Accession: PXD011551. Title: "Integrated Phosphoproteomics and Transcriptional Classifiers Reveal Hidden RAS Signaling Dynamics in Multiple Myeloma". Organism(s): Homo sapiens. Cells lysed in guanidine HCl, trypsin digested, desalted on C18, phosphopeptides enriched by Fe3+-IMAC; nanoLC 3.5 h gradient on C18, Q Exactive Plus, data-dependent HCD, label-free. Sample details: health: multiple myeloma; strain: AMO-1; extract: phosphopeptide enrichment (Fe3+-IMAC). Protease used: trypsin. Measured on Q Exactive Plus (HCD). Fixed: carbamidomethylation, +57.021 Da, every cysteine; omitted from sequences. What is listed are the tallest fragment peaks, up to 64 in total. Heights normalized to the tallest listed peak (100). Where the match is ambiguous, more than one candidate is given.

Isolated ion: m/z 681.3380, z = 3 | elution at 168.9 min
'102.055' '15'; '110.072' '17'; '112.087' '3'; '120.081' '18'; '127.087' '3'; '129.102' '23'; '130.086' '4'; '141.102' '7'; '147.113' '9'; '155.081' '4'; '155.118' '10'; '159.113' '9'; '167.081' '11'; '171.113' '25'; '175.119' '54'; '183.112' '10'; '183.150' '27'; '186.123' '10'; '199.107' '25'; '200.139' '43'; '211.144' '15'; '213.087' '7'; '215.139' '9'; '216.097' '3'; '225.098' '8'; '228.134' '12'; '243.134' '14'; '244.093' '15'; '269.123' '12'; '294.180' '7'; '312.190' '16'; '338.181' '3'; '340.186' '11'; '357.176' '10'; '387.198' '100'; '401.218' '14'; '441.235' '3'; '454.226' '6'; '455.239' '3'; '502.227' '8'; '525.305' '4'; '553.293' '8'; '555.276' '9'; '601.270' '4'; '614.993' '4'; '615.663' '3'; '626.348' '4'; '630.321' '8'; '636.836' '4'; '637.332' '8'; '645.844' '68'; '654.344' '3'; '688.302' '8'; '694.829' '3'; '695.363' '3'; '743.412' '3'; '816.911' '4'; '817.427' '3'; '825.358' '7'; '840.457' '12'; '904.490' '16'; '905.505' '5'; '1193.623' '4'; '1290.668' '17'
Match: TPLENVPGNLS[+79.9663]PIKDPDR - 99%
Modifications: phosphorylation on S11; Formula: C85H141N24O32P; Calculated mass: 2040.9881 Da; Explained intensity: 72%; Bonds covered: 11 of 17; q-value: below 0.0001; Taxon: Homo sapiens; Precursor neutral mass: 2040.992 Da; Stretches of unproven order: T1-P2, P7-S11, P16-D17
Peak identities: 102.06 -> E immonium, 112.09 -> R-NH3 immonium, 127.09 -> internal PG-CO, 155.08 -> internal PG, 171.11 -> a2, 175.12 -> y1, 183.15 -> internal PL-CO, 199.11 -> b2, 200.14 -> internal NL-CO, 211.14 -> internal PL, 213.09 -> internal DP, 215.14 -> internal LE-CO, 216.10 -> internal EN-CO, 228.13 -> internal NL, 243.13 -> internal LE, 244.09 -> internal EN, 269.12 -> internal PGN, 294.18 -> b3-H2O, 312.19 -> b3, 340.19 -> internal PLE, 357.18 -> internal LEN, 387.20 -> y3, 441.24 -> b4, 454.23 -> internal PLEN, 455.24 -> y8-H3PO4++, 502.23 -> y4, 555.28 -> b5, 626.35 -> a6, 630.32 -> y5, 645.84 -> y12-H3PO4++, 654.34 -> b6, 694.83 -> y12++, 743.41 -> y6, 816.91 -> y15-H3PO4++, 840.46 -> y7, 1193.62 -> y11-H3PO4, 1290.67 -> y12-H3PO4